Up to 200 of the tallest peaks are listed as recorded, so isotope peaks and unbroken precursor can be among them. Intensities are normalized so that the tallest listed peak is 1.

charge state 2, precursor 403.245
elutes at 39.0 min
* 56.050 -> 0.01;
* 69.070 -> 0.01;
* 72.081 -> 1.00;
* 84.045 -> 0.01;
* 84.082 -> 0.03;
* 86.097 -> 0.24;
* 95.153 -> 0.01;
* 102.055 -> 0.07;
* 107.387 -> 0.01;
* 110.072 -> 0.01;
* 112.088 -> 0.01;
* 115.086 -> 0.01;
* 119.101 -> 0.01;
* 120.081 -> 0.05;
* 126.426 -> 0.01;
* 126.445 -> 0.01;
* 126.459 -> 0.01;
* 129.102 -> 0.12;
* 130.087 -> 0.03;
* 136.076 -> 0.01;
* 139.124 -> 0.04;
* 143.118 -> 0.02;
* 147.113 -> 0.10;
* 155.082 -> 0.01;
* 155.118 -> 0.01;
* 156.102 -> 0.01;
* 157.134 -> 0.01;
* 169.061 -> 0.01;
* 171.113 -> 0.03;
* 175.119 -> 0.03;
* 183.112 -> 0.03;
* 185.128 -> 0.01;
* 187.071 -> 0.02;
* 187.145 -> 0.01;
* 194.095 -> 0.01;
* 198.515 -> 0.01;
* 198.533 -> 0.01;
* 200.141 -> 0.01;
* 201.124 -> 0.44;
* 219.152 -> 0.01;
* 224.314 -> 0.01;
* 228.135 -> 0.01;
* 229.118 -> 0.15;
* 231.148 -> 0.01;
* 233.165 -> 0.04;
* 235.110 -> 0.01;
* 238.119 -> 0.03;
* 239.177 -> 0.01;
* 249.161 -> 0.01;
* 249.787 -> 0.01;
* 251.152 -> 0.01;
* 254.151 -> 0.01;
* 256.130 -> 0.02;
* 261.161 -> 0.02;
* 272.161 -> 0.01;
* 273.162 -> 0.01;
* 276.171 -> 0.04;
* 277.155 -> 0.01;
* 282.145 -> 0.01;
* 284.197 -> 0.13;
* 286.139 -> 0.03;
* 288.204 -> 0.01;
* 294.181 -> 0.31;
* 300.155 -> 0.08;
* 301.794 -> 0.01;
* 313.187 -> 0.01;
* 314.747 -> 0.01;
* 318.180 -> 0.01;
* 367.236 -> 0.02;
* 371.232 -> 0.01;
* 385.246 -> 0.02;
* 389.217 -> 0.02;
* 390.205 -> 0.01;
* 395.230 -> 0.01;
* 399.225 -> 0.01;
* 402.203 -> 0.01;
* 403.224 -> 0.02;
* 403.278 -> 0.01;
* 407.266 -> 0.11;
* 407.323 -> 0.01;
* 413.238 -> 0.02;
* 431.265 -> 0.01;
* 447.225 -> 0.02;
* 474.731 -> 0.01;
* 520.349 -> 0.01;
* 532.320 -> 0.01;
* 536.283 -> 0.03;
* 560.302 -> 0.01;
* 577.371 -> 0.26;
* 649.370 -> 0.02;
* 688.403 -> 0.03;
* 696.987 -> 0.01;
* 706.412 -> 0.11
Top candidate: VEGIIFK (confidence 0.99)
PTMs: none | Molecular formula: C39H64N8O10 | Calculated mass: 804.4745 Da | Bonds covered: 6 of 6 | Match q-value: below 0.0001 | From protein: Oxysterol-binding protein (SMACR_06422, A0A8S8ZH84) | Protein's organism: Sordaria macrospora | Measured neutral mass: 804.475 Da
Fragment assignments:
mz,ion
147.113,y1+
294.181,y2+
407.266,y3+
520.349,y4+
577.371,y5+
706.412,y6+
229.118,b2+
286.139,b3+
399.225,b4+
129.102,y1-H2O+
130.087,y1-NH3+
276.171,y2-H2O+
277.155,y2-NH3+
688.403,y6-H2O+
201.124,a2+
143.118,internal-GI-CO
169.061,internal-EG-H2O
171.113,internal-GI
187.071,internal-EG
233.165,internal-IF-CO
261.161,internal-IF
282.145,internal-EGI-H2O
284.197,internal-GII
300.155,internal-EGI
413.238,internal-EGII
431.265,internal-GIIF
72.081,imm. V
84.045,imm. E-H2O
84.082,imm. K-NH3
86.097,imm. L/I
102.055,imm. E
120.081,imm. F

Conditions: The sample was taken from Sordaria macrospora. Conditions of this sample: strain: R19027 (wild type); genotype: wild type; genome: PRJNA391581; material: mycelium; time: 7 days; medium: BMM liquid medium; method: trypsin digestion, pH 8. Protease used: trypsin.